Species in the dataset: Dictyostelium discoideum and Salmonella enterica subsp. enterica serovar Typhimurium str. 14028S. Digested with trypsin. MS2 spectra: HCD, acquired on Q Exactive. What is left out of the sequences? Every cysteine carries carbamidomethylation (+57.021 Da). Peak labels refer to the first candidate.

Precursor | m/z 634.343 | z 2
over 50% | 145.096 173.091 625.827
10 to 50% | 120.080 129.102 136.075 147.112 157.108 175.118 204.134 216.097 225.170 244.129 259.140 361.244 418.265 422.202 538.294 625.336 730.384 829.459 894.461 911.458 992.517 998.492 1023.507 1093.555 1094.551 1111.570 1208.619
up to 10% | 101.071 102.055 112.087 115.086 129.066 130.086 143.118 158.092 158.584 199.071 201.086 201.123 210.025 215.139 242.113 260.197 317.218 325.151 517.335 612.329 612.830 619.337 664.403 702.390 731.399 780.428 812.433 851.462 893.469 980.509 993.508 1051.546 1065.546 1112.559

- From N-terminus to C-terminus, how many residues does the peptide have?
  Its length is 10 residues.

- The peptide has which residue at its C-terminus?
  R, arginine.

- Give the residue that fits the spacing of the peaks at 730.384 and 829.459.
  They sit 99.075 apart, and that matches valine (V) (residue mass 99.068).

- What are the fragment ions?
  102.055 imm(E); 112.087 imm(R-NH3); 120.080 imm(F); 136.075 imm(Y); 157.108 y_1-H2O+; 158.092 y_1-NH3+; 175.118 y_1+; 201.123 int LS; 259.140 y_2-NH3+; 422.202 y_3-NH3+; 538.294 y_4+; 625.336 precursor-H2O++; 625.827 precursor-NH3++; 702.390 a_6+; 730.384 b_6+; 812.433 b_7-NH3+; 829.459 b_7+; 911.458 y_7+; 992.517 b_8+; 998.492 y_8+; 1093.555 b_9+; 1094.551 y_9-NH3+; 1111.570 y_9+

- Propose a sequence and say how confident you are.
  RLSPFEVYTR
Confidence: 0.99